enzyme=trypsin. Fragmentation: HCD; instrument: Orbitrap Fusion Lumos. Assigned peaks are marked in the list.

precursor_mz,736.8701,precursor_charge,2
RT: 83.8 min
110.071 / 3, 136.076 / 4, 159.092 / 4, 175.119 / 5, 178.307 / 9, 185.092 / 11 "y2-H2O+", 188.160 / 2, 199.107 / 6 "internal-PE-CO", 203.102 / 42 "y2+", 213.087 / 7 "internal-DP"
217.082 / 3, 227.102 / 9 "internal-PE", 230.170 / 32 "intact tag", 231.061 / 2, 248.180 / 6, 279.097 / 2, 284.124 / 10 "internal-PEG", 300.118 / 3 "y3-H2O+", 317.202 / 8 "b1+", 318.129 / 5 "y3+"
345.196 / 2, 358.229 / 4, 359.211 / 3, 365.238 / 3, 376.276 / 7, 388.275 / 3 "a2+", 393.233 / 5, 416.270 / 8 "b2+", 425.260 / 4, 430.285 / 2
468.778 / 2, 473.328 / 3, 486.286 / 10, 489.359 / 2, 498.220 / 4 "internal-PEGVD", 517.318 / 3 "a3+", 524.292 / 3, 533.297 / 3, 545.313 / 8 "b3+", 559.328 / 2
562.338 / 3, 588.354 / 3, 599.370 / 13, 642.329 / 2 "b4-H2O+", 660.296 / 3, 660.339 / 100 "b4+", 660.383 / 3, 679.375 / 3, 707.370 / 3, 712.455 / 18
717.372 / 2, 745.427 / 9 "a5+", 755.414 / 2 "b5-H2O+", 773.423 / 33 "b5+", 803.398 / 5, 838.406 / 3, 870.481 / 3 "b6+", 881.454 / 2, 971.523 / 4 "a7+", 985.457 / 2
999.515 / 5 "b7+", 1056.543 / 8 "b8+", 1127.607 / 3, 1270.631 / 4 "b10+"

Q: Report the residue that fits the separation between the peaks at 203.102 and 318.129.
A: A gap of 115.027 fits aspartate (D), residue mass 115.027.

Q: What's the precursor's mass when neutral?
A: Evaluating 2 × (m/z − 1.00728) gives 1471.726 Da.

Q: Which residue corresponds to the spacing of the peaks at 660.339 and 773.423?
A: Peak-to-peak difference 113.084; matches leucine or isoleucine (L/I), residue mass 113.084.

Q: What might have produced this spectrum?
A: [+229.1629]-SVEDLPEGVDPS
Confidence in the match: very strong

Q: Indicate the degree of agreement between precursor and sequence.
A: A theoretical m/z of 736.8695 puts the error at +0.8 ppm.

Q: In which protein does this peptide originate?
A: Villin-1 (Vil1, Q62468), residues 776 to 787.